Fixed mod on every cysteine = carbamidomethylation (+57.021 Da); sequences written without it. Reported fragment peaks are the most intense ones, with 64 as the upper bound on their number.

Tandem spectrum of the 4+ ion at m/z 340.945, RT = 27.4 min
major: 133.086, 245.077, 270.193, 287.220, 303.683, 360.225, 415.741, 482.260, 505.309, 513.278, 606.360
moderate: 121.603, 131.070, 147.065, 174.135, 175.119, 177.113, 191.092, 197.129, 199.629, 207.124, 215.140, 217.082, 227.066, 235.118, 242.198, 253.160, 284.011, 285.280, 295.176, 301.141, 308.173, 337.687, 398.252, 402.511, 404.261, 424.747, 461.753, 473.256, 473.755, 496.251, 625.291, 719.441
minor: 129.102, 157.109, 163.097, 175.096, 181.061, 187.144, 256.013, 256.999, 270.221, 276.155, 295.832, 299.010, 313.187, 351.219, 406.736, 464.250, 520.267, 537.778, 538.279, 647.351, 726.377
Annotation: 270.193 -> b2, 360.225 -> y6++, 482.260 -> y8++, 303.683 -> y5++, 505.309 -> y4, 415.741 -> y7-H2O++, 606.360 -> y5, 245.077 -> int DE, 513.278 -> b4, 496.251 -> b4-NH3, 398.252 -> b3, 404.261 -> y3, 242.198 -> a2, 253.160 -> y4++, 199.629 -> b3++, 217.082 -> int DE-CO, 424.747 -> y7++, 625.291 -> b5-NH3, 719.441 -> y6, 215.140 -> int LT, 227.066 -> int DE-H2O, 473.256 -> y8-H2O++, 175.119 -> y1, 197.129 -> int LT-H2O, 351.219 -> y6-H2O++, 538.279 -> y9-NH3++ 13C, 157.109 -> y1-H2O, 187.144 -> int LT-CO, 537.778 -> y9-NH3++
Candidate peptides:
* RLQDELTTTKR (confidence 0.99)
Mods: none
Calculated mass: 1359.7470 Da
Explained intensity: 68%
From protein: Protein phosphatase 1 regulatory subunit 21 (PPP1R21, Q6ZMI0)
Residues: 726-736
Organism: Homo sapiens
Order taken from the database: R1-L2, T9-K10

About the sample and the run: The origin of the sample is Homo sapiens. Frag. method: HCD.